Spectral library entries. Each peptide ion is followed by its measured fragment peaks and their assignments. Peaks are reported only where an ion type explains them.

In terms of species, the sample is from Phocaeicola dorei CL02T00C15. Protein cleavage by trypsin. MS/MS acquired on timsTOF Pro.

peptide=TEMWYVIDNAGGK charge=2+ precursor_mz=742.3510
231.096 / 16 "b2"
318.128 / 15 "int(MW)"
362.141 / 48 "b3"
446.240 / 21 "y5"
481.191 / 15 "int(MWY)"
520.222 / 20 "a4"
548.220 / 23 "b4"
561.263 / 54 "y6"
627.298 / 14 "y11++"
627.805 / 14 "y11++ iso1"
628.307 / 18 "y11++ iso2"
657.324 / 11 "y7-NH3"
674.345 / 80 "y7"
683.282 / 10 "a5"
711.278 / 14 "b5"
733.347 / 12 "p-H2O++"
773.414 / 73 "y8"
792.345 / 10 "b6-H2O"
810.353 / 11 "b6"
936.473 / 100 "y9"
1122.548 / 20 "y10"
Confidence in the match: confident, 99%

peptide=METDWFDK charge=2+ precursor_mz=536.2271
233.096 / 19 "a2"
261.090 / 11 "b2"
262.143 / 8 "y2"
302.115 / 8 "int(DW)"
403.158 / 13 "int(TDW)"
527.218 / 4 "p-H2O++"
532.200 / 5 "int(ETDW)"
595.288 / 36 "y4"
710.314 / 21 "y5"
793.351 / 5 "y6-H2O"
811.362 / 100 "y6"
922.393 / 20 "y7-H2O"
940.405 / 50 "y7"
Confidence in the match: confident, 99%